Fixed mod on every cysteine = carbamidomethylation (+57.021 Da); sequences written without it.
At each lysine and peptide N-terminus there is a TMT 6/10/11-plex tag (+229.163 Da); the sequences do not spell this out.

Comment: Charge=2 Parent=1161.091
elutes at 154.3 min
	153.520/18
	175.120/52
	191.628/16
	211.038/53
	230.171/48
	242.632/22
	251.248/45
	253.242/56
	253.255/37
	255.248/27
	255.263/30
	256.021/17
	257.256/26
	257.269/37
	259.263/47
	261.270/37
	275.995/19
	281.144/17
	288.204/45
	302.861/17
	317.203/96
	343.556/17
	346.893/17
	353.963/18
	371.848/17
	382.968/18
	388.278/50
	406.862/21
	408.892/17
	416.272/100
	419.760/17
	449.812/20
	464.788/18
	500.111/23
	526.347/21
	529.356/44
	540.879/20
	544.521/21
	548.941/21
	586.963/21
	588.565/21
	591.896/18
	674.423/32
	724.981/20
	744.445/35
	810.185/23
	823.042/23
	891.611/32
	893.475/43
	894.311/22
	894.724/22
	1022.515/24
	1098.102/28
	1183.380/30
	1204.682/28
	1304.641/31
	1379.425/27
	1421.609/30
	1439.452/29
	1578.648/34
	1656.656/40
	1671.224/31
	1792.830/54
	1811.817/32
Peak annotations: 175.120 y1, 288.204 y2, 893.475 y7, 1022.515 y8, 1792.830 y16, 317.203 b1, 416.272 b2, 529.356 b3, 744.445 b6, 388.278 a2, 230.171 intact tag
Best hit: SVITGGPLDDDEYELAEIR, 0.90
Modified residues: only the fixed ones
Elemental formula: C98[13C]4H162N23[15N]O37
Monoisotopic mass: 2320.1637 Da
Bond coverage: 8 of 18
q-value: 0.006
Neutral mass: 2320.167 Da
Residues whose order the peaks leave open: T4-G6, P7-D11, Y13-E17

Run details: Source organism: Mytilus galloprovincialis. The study tests how two cryoprotectants, dimethyl sulfoxide and ethylene glycol, affect Mediterranean mussel oocytes, either alone with flash freezing or followed by monitored slow freezing, against seawater controls. Oocytes from four females were split into five treatments. The 20 samples were TMT-labelled and pooled, so each run holds a mix of conditions. Conditions of this sample: material: oocytes; multiplexed conditions: seawater control, DMSO 1.5 M, ethylene glycol 1.5 M, each cryoprotectant with flash freezing or monitored slow freezing; fraction: 2. Digestion enzyme: trypsin. The data come from LTQ Orbitrap Elite.